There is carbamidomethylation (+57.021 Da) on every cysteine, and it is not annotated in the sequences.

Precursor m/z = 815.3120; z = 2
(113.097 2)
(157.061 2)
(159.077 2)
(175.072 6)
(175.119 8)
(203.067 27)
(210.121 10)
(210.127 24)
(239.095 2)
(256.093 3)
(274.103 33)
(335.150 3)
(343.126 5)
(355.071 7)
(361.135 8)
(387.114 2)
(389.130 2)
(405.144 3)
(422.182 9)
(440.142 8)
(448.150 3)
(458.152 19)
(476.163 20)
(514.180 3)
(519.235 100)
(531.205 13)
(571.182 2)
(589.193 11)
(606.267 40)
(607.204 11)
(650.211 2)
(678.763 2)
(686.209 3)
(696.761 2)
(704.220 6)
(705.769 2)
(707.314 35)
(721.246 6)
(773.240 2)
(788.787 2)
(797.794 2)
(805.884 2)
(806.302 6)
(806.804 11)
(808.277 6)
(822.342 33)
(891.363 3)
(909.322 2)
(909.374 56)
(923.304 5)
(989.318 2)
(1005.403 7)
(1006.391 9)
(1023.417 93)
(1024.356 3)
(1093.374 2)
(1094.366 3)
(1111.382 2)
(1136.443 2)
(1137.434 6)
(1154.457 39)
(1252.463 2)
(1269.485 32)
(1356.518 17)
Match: SDASDMNSDTSPSCR
ID confidence: 99%
Modified residues: only the fixed ones
Precursor error: +3.2 ppm
Explained intensity: 88%
Observed mass: 1628.609 Da
Residues whose order the peaks leave open: S1-D2
Fragment assignments: y1 (175.119) | y2 (335.150) | y3 (422.182) | y4 (519.235) | y5 (606.267) | y6 (707.314) | y7 (822.342) | y8 (909.374) | y9 (1023.417) | y10 (1154.457) | y11 (1269.485) | y12 (1356.518) | y12(2+) (678.763) | b2 (203.067) | b3 (274.103) | b4 (361.135) | b5 (476.163) | b6 (607.204) | b7 (721.246) | b8 (808.277) | b9 (923.304) | b10 (1024.356) | b11 (1111.382) | y8-H2O (891.363) | y9-H2O (1005.403) | y9-NH3 (1006.391) | y10-H2O (1136.443) | y10-NH3 (1137.434) | y11-NH3 (1252.463) | y13-NH3(2+) (705.769) | b3-H2O (256.093) | b4-H2O (343.126) | b5-H2O (458.152) | b6-H2O (589.193) | b7-NH3 (704.220) | b11-H2O (1093.374) | b11-NH3 (1094.366) | a2 (175.072) | prec-H2O(2+) (806.302) | prec-NH3(2+) (806.804) | int. AS (159.077) | int. DASD (389.130) | int. ASDM (405.144) | int. SDMN (448.150)

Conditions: Source organism: Homo sapiens. Conditions of this sample: strain: U2OS; material: cells; method: Q Exactive HF; fraction: F0. The proteins were cleaved with trypsin. The method of fragmentation was HCD.